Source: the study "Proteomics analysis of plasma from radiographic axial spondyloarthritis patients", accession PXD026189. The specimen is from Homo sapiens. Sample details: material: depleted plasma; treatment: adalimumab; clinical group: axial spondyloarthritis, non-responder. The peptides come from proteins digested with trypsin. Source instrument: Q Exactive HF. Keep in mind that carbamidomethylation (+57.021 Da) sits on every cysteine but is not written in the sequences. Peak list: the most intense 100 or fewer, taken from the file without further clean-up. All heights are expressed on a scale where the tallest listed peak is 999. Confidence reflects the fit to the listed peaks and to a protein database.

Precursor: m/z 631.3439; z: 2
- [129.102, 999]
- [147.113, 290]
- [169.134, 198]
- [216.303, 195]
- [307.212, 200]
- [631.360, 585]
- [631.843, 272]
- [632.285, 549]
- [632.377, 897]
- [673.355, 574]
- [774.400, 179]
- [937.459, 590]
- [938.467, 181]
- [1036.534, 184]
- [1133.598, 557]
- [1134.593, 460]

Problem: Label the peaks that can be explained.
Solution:
147.113 → y1 +K
673.355 → y6
774.400 → y7 +T
937.459 → y8 +Y
1036.534 → y9 +V
1133.598 → y10 +P
129.102 → y1-H2O
307.212 → b3-H2O
938.467 → y8 iso1
1134.593 → y10 iso1

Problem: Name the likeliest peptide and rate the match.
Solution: {"KPVYTPDQSVK": 0.99}

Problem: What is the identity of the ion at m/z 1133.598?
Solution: The peak at m/z 1133.598 is the ion y10, which here means the last 10 residues (PVYTPDQSVK), charge 1+.

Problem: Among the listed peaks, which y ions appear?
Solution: y1, y6, y7, y8, y9 and y10.